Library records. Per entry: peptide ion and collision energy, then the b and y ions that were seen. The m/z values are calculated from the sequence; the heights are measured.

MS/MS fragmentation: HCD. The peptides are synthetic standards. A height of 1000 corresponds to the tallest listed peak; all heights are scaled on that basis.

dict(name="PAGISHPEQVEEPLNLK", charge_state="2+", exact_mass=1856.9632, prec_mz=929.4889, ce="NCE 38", mz=[147.113, 169.097, 226.119, 260.197, 339.203, 374.240, 395.198, 426.235, 459.227, 487.324, 508.762, 535.298, 563.294, 573.283, 584.377, 637.804, 660.346, 686.331, 713.419, 789.389, 842.462, 917.448, 941.530, 1016.516, 1069.589, 1145.559, 1274.601, 1295.684, 1484.738], y=[430, 250, 830, 410, 250, 540, 90, 310, 270, 70, 150, 600, 920, 190, 1000, 210, 80, 140, 110, 180, 130, 390, 80, 310, 30, 310, 640, 390, 40], annotation=["y(1)", "b(2)", "b(3)", "y(2)", "b(4)", "y(3)", "b(8)^2", "b(5)", "b(9)^2", "y(4)", "b(10)^2", "y(9)^2", "b(6)", "b(11)^2", "y(5)", "b(12)^2", "b(7)", "b(13)^2", "y(6)", "b(8)", "y(7)", "b(9)", "y(8)", "b(10)", "y(9)", "b(11)", "b(12)", "y(11)", "b(14)"])

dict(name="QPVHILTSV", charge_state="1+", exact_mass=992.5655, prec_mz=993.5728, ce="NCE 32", mz=[325.187, 462.246, 575.330, 669.393, 688.414, 768.461, 876.494], y=[300, 400, 550, 1000, 300, 200, 300], annotation=["b(3)", "b(4)", "b(5)", "y(6)", "b(6)", "y(7)", "b(8)"])

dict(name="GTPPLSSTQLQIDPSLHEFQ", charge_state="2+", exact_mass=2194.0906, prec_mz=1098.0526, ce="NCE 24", mz=[466.266, 553.298, 560.246, 640.330, 741.378, 857.415, 869.436, 951.484, 972.442, 982.520, 1019.018, 1025.018, 1085.526, 1110.579, 1213.585, 1223.663, 1326.669, 1338.690, 1454.727, 1555.775, 1642.807, 1729.839, 1939.976], y=[23, 34, 45, 23, 11, 239, 23, 11, 102, 45, 1000, 34, 45, 34, 45, 57, 34, 80, 11, 23, 23, 23, 11], annotation=["b(5)", "b(6)", "y(4)", "b(7)", "b(8)", "y(7)", "b(9)", "b(18)^2", "y(8)", "b(10)", "y(18)^2", "b(19)^2", "y(9)", "b(11)", "y(10)", "b(12)", "y(11)", "b(13)", "y(12)", "y(13)", "y(14)", "y(15)", "y(17)"])

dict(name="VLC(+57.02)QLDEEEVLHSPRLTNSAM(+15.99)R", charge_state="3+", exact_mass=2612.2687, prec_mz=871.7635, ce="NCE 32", mz=[175.119, 213.160, 373.190, 501.249, 531.280, 574.796, 614.333, 643.325, 699.867, 729.360, 749.401, 813.923, 878.444, 942.965, 959.988, 1000.479, 1057.021, 1067.533, 1116.488, 1121.050, 1201.065, 1257.607], y=[177, 392, 451, 196, 137, 314, 98, 255, 255, 39, 235, 274, 373, 471, 157, 1000, 843, 59, 39, 353, 353, 39], annotation=["y(1)", "b(2)", "b(3)", "b(4)", "y(9)^2", "y(10)^2", "b(5)", "y(11)^2", "y(12)^2", "b(6)", "y(13)^2", "y(14)^2", "y(15)^2", "y(16)^2", "b(16)^2", "y(17)^2", "y(18)^2", "b(18)^2", "b(9)", "y(19)^2", "y(20)^2", "y(21)^2"])

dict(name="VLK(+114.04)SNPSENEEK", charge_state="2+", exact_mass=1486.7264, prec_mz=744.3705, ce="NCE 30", mz=[147.113, 213.160, 276.155, 405.198, 455.298, 519.241, 542.330, 638.294, 648.284, 656.373, 694.836, 832.368, 946.411, 969.500, 1033.443, 1083.543, 1212.585, 1275.581], y=[80, 110, 70, 30, 490, 130, 70, 690, 50, 100, 280, 840, 360, 30, 1000, 10, 20, 270], annotation=["y(1)", "b(2)", "y(2)", "y(3)", "b(3)", "y(4)", "b(4)", "y(10)^2", "y(5)", "b(5)", "y(11)^2", "y(7)", "y(8)", "b(8)", "y(9)", "b(9)", "b(10)", "y(10)"])

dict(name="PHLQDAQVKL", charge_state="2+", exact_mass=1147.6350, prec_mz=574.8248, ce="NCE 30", mz=[132.102, 235.119, 260.197, 331.666, 348.203, 359.265, 395.696, 445.230, 476.262, 509.277, 526.298, 558.361, 591.289, 662.326, 673.388, 790.384, 801.446, 889.453, 914.531, 1051.589], y=[50, 1000, 510, 40, 120, 100, 100, 50, 100, 80, 660, 130, 150, 110, 80, 510, 190, 660, 580, 50], annotation=["y(1)", "b(2)", "y(2)", "b(6)^2", "b(3)", "y(3)", "b(7)^2", "b(8)^2", "b(4)", "b(9)^2", "y(9)^2", "y(5)", "b(5)", "b(6)", "y(6)", "b(7)", "y(7)", "b(8)", "y(8)", "y(9)"])

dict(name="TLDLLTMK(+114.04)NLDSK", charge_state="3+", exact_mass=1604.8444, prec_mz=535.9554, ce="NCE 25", mz=[147.113, 215.139, 234.145, 330.166, 349.172, 409.722, 443.250, 462.256, 475.242, 525.766, 556.334, 576.299, 582.308, 638.850, 657.382, 696.364, 752.906, 818.437, 949.477, 1050.525, 1163.609], y=[40, 330, 190, 120, 70, 50, 110, 40, 100, 190, 20, 160, 250, 100, 40, 1000, 110, 150, 120, 210, 50], annotation=["y(1)", "b(2)", "y(2)", "b(3)", "y(3)", "y(6)^2", "b(4)", "y(4)", "y(7)^2", "y(8)^2", "b(5)", "y(5)", "y(9)^2", "y(10)^2", "b(6)", "y(11)^2", "y(12)^2", "y(6)", "y(7)", "y(8)", "y(9)"])

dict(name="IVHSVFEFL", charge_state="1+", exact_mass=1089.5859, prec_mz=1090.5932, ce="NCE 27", mz=[350.219, 437.251, 536.319, 683.388, 812.430, 878.441, 959.499], y=[320, 360, 410, 490, 1000, 440, 860], annotation=["b(3)", "b(4)", "b(5)", "b(6)", "b(7)", "y(7)", "b(8)"])